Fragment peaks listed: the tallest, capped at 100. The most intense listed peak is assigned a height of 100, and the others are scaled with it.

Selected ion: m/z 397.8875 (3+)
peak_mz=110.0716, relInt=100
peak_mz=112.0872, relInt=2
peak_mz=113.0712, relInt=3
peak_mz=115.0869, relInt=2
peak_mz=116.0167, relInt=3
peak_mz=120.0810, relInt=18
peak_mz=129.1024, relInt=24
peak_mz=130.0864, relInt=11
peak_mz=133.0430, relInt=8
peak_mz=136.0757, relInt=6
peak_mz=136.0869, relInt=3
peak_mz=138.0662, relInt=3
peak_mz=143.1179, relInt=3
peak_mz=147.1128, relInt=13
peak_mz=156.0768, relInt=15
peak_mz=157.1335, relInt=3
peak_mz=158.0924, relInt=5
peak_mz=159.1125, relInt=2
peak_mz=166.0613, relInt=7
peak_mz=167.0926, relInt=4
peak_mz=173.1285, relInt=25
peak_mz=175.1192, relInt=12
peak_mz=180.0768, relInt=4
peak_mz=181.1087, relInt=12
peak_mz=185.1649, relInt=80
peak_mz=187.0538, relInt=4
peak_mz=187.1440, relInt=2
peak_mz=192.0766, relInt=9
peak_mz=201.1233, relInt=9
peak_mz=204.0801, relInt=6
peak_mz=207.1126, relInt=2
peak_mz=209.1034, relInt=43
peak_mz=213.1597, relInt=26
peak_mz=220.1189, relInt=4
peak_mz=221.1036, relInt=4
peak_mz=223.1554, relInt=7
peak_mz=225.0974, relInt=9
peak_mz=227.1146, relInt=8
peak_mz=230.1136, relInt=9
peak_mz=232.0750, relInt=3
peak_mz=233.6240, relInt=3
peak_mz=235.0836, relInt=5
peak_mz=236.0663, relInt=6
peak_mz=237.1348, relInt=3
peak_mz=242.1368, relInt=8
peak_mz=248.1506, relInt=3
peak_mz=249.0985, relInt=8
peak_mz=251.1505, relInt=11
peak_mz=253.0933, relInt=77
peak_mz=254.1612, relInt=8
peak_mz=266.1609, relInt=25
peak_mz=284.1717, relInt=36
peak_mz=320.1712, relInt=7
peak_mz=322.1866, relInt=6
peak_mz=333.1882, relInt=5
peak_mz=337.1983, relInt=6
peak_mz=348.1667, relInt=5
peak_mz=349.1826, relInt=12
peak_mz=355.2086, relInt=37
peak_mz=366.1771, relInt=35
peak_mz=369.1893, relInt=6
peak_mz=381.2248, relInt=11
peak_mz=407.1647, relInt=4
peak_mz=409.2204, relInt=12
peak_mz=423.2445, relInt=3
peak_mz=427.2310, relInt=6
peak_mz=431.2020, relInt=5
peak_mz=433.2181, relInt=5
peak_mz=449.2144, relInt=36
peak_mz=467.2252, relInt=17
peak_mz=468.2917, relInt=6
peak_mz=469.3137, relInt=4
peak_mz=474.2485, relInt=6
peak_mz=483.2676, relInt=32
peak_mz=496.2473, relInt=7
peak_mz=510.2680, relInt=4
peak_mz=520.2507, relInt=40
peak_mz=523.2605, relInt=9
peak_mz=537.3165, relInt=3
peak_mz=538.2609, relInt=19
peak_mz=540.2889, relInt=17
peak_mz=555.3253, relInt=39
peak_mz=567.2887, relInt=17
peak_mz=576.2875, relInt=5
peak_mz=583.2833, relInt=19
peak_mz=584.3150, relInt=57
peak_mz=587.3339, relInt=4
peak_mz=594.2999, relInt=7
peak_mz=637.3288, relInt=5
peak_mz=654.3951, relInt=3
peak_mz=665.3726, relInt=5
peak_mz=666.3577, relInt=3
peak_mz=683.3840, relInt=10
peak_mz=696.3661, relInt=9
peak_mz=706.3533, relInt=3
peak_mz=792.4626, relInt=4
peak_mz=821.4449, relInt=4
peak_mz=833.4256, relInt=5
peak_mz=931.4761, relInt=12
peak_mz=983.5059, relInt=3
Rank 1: DHITAVSIAHK, secure
PTMs: none; Chemical formula: C52H86N16O16; Theoretical neutral mass: 1190.6408 Da; Matched intensity: 45%; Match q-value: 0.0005; Precursor neutral mass: 1190.641 Da
Peaks accounted for:
110.0716	imm(H)
129.1024	y1-H2O
130.0864	y1-NH3
147.1128	y1
225.0974	a2
235.0836	b2-H2O
253.0933	b2
266.1609	y2-H2O
284.1717	y2
322.1866	int IAH
337.1983	y3-H2O
348.1667	b3-H2O
355.2086	y3
366.1771	b3
409.2204	int SIAH
449.2144	b4-H2O
467.2252	b4
468.2917	y4
510.2680	a5
520.2507	b5-H2O
537.3165	y5-H2O
538.2609	b5
555.3253	y5
637.3288	b6
654.3951	y6
706.3533	b7-H2O

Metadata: The study covers Spodoptera frugiperda and Trichoplusia ni. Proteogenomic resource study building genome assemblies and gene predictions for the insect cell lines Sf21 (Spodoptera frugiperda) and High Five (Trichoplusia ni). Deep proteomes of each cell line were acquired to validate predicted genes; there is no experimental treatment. Enzyme used for proteolysis: trypsin. The peak lists were processed by MaxQuant, which moves fragments of known charge to their 1+ m/z.